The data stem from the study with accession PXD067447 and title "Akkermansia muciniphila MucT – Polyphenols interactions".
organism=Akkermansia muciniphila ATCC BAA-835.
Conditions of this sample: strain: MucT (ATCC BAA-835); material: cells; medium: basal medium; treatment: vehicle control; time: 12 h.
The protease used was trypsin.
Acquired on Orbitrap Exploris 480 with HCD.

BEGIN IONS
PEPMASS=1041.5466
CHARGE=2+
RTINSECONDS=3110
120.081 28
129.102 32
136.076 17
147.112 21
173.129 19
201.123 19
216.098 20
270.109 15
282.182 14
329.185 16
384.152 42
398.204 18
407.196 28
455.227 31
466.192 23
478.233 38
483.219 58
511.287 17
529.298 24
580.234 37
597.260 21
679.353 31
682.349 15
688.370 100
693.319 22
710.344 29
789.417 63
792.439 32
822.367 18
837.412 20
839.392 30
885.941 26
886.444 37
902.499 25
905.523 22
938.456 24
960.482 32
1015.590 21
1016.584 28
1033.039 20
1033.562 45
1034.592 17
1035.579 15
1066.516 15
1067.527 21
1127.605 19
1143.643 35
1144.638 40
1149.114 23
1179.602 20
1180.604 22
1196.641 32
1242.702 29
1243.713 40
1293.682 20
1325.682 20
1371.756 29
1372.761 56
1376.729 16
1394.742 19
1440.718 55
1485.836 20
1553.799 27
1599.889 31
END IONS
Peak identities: 1440.72 is y11+ | 1033.56 is y8+ | 886.44 is b8+ | 792.44 is y6+ | 1196.64 is y9+ | 679.35 is y5+ | 1553.80 is y12+ | 529.30 is b5+ | 905.52 is y7+ | 1180.60 is y9-NH3+ iso1 | 1033.04 is parent-NH3++ | 1179.60 is y9-NH3+ | 1325.68 is y10+ | 173.13 is a2+ | 201.12 is b2+ | 398.20 is b4-H2O+ | 511.29 is b5-H2O+ | 136.08 is Y immonium
Best match: SLSQLIDEYQIINNLYR
Confidence in the match: 98%
Formula: C93H148N24O30; Monoisotopic mass: 2081.0793 Da; Mass error: -0.3 ppm; Share of listed intensity explained: 27%; Backbone bonds with an ion: 9 of 16; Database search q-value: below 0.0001; From protein: Citrate transporter (Amuc_0766, B2UQ66); Residues: 212-228; Measured neutral mass: 2081.079 Da